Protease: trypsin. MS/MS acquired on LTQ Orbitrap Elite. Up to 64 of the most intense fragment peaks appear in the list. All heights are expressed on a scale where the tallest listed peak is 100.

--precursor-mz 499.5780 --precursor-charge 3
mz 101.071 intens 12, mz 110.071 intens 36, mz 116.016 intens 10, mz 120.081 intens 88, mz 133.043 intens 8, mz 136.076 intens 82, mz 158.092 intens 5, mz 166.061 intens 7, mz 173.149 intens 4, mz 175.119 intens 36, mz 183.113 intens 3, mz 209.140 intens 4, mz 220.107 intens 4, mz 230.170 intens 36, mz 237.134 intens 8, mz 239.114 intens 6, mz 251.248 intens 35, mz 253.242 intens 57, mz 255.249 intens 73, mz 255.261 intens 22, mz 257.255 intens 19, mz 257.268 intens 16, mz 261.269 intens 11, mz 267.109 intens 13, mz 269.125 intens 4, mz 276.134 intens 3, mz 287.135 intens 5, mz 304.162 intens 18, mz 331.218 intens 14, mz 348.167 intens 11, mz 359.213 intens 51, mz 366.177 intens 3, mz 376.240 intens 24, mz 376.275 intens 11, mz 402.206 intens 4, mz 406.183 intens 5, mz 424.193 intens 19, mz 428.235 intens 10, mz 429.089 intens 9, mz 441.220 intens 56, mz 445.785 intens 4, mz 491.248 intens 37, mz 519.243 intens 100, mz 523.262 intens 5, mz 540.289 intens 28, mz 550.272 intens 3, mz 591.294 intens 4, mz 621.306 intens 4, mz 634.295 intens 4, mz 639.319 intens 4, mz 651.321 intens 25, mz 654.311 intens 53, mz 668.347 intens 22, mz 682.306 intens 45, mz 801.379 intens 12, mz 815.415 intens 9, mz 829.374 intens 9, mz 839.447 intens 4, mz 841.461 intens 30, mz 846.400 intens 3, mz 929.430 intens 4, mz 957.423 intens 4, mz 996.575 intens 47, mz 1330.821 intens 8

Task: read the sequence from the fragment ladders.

With a charge of 3+, the precursor at m/z 499.5780 amounts to 1495.712 Da as a neutral molecule.

y ions: C-terminus first, starting mass water plus a proton (19.018):
y1 175.119: +156.101 = R
y2 304.162: +129.043 = E
y3 441.220: +137.058 = H
y4 540.289: +99.069 = V
y5 668.347: +128.058 = Q
y6 815.415: +147.068 = F
From the end of the y ladder to the whole peptide (MH+): 681.30 = a gap, not read here

b series, read from the N-terminus, beginning at a proton (1.007):
b1 359.213: +358.206 = E with the terminal +229.16
b2 519.243: +160.030 = C(+57.02)
b3 682.306: +163.063 = Y
b4 829.374: +147.068 = F

Peptide matched to the spectrum: (tmt)-EC(cam)YFQVHER, computed mass 1495.708 Da.

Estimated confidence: secure, 99%
Explained peaks:
y(1)	175.119
y(2)	304.162
y(3)	441.220
y(4)	540.289
y(5)	668.347
y(6)	815.415
b(1)	359.213
b(2)	519.243
b(3)	682.306
b(4)	829.374
y(1)-NH3	158.092
y(2)-NH3	287.135
y(3)-NH3	424.193
y(4)-NH3	523.262
y(5)-NH3	651.321
a(1)	331.218
a(2)	491.248
a(3)	654.311
a(4)	801.379
internal VH-CO	209.140
internal VH	237.134
internal HE-CO	239.114
internal HE	267.109
internal FQ	276.134
internal VHE-H2O	348.167
internal VHE	366.177
Q immonium	101.071
H immonium	110.071
F immonium	120.081
C(cam) immonium	133.043
Y immonium	136.076
cleaved tag	230.170